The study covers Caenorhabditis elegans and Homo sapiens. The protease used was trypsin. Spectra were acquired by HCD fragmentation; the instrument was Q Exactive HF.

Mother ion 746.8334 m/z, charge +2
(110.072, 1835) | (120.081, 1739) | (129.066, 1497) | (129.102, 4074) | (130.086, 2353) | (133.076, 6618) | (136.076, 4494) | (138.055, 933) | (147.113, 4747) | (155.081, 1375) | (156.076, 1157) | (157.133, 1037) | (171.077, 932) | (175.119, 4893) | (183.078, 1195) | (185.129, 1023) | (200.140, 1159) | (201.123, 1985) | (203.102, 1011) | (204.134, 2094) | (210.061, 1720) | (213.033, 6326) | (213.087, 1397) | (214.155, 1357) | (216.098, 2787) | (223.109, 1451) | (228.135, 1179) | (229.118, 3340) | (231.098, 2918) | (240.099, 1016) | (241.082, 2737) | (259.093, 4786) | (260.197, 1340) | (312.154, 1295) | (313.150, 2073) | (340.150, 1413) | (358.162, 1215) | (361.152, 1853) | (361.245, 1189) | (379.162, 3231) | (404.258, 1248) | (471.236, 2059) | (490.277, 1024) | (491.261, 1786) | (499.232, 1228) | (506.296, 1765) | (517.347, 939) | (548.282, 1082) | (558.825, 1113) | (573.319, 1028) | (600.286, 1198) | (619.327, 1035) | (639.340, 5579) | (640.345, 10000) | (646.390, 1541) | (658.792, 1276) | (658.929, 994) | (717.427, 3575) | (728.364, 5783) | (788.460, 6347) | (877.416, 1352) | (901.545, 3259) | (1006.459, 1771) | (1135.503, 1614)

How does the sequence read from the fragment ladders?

For precursor m/z 746.8334 and charge 2+: neutral mass 1491.652 Da.

y series, read from the C-terminus, starting from water plus a proton (19.018):
y1 147.113: +128.095 = K
y2 260.197: +113.084 = L/I
y3 361.245: +101.048 = T
y5 619.327: +258.082 = perhaps E + E
y7 877.416: +258.089 = perhaps E + E
y8 1006.459: +129.043 = E
y9 1135.503: +129.044 = E
From: last y ion; to: whole peptide (MH+); difference: 357.16 = an unresolved gap

For the b series, read from the N-terminus and start from a proton (1.007):
b2 259.093: +258.086 = perhaps E + E
b3 358.162: +99.069 = V

The steps fix [gap 258.086]VEE[gap 258.089][gap 258.082]TLK, where a mass stands for residues that they leave open. L stands for leucine or isoleucine, which have the same mass.

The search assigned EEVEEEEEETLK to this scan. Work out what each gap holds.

258.086 = EE (calculated 258.085)
258.089 = EE (calculated 258.085)
258.082 = EE (calculated 258.085)
Peptide mass: 1491.646 Da (calculated).

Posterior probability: 99%
Peak labels:
259.09 → b2
147.11 → y1
129.10 → y1-H2O
231.10 → a2
241.08 → b2-H2O
130.09 → y1-NH3
1006.46 → y8
1135.50 → y9
340.15 → b3-H2O
877.42 → y7
260.20 → y2
358.16 → b3
361.25 → y3
619.33 → y5